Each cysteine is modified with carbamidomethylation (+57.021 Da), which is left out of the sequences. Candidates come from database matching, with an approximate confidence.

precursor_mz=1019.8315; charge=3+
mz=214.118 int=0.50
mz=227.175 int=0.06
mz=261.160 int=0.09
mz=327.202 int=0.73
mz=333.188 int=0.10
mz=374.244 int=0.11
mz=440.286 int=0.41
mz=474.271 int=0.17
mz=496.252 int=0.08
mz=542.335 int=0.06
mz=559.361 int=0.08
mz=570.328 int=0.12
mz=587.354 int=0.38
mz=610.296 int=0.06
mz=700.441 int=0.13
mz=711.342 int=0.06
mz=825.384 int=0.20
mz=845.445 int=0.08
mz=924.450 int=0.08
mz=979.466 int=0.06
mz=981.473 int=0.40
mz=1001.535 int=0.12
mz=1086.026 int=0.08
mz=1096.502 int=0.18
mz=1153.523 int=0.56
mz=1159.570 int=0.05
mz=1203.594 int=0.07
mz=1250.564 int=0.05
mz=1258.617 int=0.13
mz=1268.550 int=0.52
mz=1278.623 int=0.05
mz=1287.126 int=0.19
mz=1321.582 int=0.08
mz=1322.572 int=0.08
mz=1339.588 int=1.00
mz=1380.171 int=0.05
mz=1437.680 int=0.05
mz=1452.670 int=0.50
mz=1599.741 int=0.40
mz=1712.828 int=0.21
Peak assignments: y4 at 474.271, y8 at 845.445, y10 at 1001.535, y21^2+ at 1086.026, y22^2+ at 1159.570, y12 at 1203.594, y24^2+ at 1258.617, y25-17^2+ at 1278.623, y25^2+ at 1287.126, y27^2+ at 1380.171
Best hit: ALNGEGPTFTIDVSDHSLSDGVGSLNLEGR
Estimated confidence: 90%
Mods: none | Molecular formula: C129H205N37O49 | Monoisotopic mass: 3056.4687 Da | Mass error: +1.3 ppm | Share of listed intensity explained: 12% | Bonds covered: 9 of 29 | Protein: Adhesin domain-containing protein (Esi_0024_0144, D8LJ91) | Residues: 48-77 | Taxon: Ectocarpus siliculosus | Precursor neutral mass: 3056.473 Da

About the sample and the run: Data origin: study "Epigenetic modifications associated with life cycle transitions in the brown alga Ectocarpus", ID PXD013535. The specimen is from Ectocarpus siliculosus. Recorded for this sample: strain: Ec32; material: histones from isolated nuclei; extract: acid-extracted histones, SDS-PAGE gel band, protease digest. Enzyme used for proteolysis: trypsin. The spectra come from Q Exactive HF-X, and fragmentation was by HCD.